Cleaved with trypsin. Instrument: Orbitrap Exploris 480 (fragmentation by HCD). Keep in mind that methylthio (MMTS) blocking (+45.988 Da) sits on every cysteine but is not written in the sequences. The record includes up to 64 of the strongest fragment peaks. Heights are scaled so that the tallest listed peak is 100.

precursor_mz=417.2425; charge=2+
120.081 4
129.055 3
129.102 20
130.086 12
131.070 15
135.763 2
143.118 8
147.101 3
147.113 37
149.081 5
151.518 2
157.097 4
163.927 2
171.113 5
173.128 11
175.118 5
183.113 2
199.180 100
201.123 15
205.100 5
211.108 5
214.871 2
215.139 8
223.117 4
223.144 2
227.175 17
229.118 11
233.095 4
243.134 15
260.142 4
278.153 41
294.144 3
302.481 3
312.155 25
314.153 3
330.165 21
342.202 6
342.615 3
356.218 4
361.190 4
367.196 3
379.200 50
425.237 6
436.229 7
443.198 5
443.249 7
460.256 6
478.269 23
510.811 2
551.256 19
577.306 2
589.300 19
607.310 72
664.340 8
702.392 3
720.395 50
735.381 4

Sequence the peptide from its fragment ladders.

The precursor sits at m/z 417.2425 with charge 2+, so the neutral mass is 832.470 Da.

The y series is read from the C-terminus and starts from water plus a proton (19.018):
y1 147.113: +128.095 = K
y2 278.153: +131.040 = M
y3 379.200: +101.047 = T
y4 478.269: +99.069 = V
y5 607.310: +129.041 = E
y6 720.395: +113.085 = L/I
Between the last y ion and the whole peptide (MH+): 113.08 = L/I

b series read N-terminus first; origin at a proton (1.007):
b2 227.175: +226.168 = possibly L/I + L/I
b3 356.218: +129.043 = E

Sequence matched: LLEVTMK (theoretical mass 832.473 Da). The mass differences alone cannot distinguish L from I.

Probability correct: 0.99
What each peak is: 147.113 is y1; 278.153 is y2; 379.200 is y3; 478.269 is y4; 607.310 is y5; 720.395 is y6; 227.175 is b2; 356.218 is b3; 129.102 is y1-18; 130.086 is y1-17; 260.142 is y2-18; 361.190 is y3-18; 460.256 is y4-18; 589.300 is y5-18; 199.180 is a2; 173.128 is internal VT-28; 183.113 is internal VT-18; 201.123 is internal VT; 205.100 is internal TM-28; 211.108 is internal EV-18; 215.139 is internal LE-28; 229.118 is internal EV; 233.095 is internal TM; 243.134 is internal LE; 312.155 is internal EVT-18; 330.165 is internal EVT; 342.202 is internal LEV; 443.249 is internal LEVT